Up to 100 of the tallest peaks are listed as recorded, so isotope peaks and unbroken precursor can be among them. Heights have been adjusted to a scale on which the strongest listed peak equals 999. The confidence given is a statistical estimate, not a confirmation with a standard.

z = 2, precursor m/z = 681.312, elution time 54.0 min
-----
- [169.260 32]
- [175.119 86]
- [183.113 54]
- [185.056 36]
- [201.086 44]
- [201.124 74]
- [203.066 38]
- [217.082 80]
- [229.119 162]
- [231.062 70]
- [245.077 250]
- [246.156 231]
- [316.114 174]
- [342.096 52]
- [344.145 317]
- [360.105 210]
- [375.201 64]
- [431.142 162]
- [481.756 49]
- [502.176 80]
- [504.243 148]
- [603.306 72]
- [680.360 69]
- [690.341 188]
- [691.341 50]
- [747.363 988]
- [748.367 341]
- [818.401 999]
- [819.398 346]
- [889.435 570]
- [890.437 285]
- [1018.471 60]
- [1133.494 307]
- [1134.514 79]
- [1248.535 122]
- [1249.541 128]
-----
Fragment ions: 175.119 (y1+); 246.156 (y2+); 375.201 (y3+); 504.243 (y4+); 603.306 (y5+); 690.341 (y6+); 747.363 (y7+); 818.401 (y8+); 889.435 (y9+); 1018.471 (y10+); 1248.535 (y12+); 229.119 (b2+); 344.145 (b3+); 201.124 (a2+); 201.086 (internal-EA); 203.066 (internal-DD-CO); 217.082 (internal-DE-CO); 231.062 (internal-DD); 245.077 (internal-DE); 316.114 (internal-DEA); 342.096 (internal-DDE-H2O); 360.105 (internal-DDE); 431.142 (internal-DDEA); 691.341 (y6+ isotope); 748.367 (y7+ isotope); 819.398 (y8+ isotope); 890.437 (y9+ isotope); 1249.541 (y12+ isotope)
Best match: LDDEAAGSVEEAR [99%]
PTMs: none
Chemical formula: C54H88N16O25
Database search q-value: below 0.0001
Source protein: Ribonucleoside-diphosphate reductase subunit beta (nrdB, Q9I4I2)
Position in protein: 32-44
Organism: Pseudomonas aeruginosa
Residues the ladder does not order: none

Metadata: The sample analysed here came from Pseudomonas aeruginosa PAO1. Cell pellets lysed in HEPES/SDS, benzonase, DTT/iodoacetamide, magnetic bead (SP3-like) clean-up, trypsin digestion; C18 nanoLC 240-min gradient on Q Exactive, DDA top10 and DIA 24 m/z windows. Enzymatic digestion was performed using trypsin. The experiment used Q Exactive as its mass spectrometer.